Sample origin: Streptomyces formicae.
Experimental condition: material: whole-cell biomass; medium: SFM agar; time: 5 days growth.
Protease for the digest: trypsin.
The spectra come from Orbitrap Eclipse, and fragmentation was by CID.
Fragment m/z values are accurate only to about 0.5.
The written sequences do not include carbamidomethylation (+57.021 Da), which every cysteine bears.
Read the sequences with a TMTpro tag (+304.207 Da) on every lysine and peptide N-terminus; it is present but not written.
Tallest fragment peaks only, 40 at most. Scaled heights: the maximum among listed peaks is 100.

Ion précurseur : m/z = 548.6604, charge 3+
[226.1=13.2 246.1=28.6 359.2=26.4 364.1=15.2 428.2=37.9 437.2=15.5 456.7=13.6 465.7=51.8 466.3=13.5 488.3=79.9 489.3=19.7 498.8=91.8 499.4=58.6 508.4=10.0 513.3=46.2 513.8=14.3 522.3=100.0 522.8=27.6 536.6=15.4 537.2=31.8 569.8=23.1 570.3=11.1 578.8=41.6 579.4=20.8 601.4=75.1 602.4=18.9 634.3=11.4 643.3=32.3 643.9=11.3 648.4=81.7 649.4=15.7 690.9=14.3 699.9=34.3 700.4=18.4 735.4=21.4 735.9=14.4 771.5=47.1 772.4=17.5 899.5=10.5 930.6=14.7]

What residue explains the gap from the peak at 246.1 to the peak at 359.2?
Measured gap 113.1 versus residue mass 113.1: a match to leucine or isoleucine (L/I).

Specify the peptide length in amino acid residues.
The peptide is 12 residues long.

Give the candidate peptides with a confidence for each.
{"IETPQGLLELAR": "99%"}

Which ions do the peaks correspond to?
y2 = 246.1 | y3 = 359.2 | b6-18^2 = 456.7 | b6^2 = 465.7 | y4 = 488.3 | y4 iso1 = 489.3 | y9^2 = 498.8 | b7-18^2 = 513.3 | b7^2 = 522.3 | b8-18^2 = 569.8 | b8^2 = 578.8 | y5 = 601.4 | y5 iso1 = 602.4 | b9^2 = 643.3 | b3 = 648.4 | b3 iso1 = 649.4 | b10-18^2 = 690.9 | b10^2 = 699.9 | b11^2 = 735.4 | y7 = 771.5 | y7 iso1 = 772.4 | y8 = 899.5 | b6 = 930.6

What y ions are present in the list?
y2, y3, y4, y5, y7, y8 and y9.

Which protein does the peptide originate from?
ATP-grasp domain-containing protein (KY5_4723, A0A291QDG3), residues 204 to 215.